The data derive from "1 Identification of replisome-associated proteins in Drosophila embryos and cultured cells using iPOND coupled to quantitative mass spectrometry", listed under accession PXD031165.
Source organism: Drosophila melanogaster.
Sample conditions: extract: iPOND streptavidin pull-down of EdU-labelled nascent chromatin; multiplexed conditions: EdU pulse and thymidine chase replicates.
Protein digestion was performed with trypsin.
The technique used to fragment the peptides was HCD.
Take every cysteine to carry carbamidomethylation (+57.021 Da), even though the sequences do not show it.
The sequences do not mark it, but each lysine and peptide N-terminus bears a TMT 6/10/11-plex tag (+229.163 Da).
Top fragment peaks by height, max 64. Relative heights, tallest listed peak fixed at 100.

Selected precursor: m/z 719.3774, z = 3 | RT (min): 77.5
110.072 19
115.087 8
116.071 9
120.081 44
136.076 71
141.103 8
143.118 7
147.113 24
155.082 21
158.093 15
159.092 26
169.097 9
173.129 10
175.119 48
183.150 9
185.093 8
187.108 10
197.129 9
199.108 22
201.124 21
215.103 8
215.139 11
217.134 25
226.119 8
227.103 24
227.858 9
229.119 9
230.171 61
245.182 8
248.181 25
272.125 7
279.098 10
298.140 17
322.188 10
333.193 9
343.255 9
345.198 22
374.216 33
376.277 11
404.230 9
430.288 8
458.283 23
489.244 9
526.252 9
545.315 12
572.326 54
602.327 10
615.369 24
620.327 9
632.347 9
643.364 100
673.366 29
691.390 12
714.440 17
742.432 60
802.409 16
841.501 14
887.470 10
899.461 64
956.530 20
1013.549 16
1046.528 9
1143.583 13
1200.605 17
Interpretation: DLNAVVDGPFPEALDQAR
Posterior probability: 99%
Molecular formula: C92[13C]4H151N24[15N]O31; Theoretical neutral mass: 2155.1112 Da; Error: -0.4 ppm; Intensity explained: 68%; Bond coverage: 16 of 17; Protein's organism: Drosophila melanogaster; Neutral mass: 2155.110 Da; Stretches of unproven order: Q16-A17
Labelled peaks:
m/z 643.364: b4
m/z 899.461: y8
m/z 230.171: intact tag
m/z 742.432: b5
m/z 572.326: b3
m/z 175.119: y1
m/z 120.081: imm F
m/z 374.216: y3
m/z 673.366: y6
m/z 227.103: int(PE)
m/z 615.369: a4
m/z 458.283: b2
m/z 199.108: int(PE-CO)
m/z 345.198: b1
m/z 155.082: int(GP)
m/z 201.124: int(LD-CO)
m/z 956.530: b7
m/z 298.140: int(PEA)
m/z 1200.605: y11
m/z 714.440: a5
m/z 802.409: y7
m/z 1013.549: b8
m/z 158.093: y1-NH3
m/z 841.501: b6
m/z 1143.583: y10
m/z 602.327: y5
m/z 187.108: int(VD-CO)
m/z 1046.528: y9
m/z 229.119: int(LD)
m/z 489.244: y4
m/z 526.252: int(PEALD)
m/z 430.288: a2
m/z 215.103: int(VD)
m/z 272.125: int(VDG)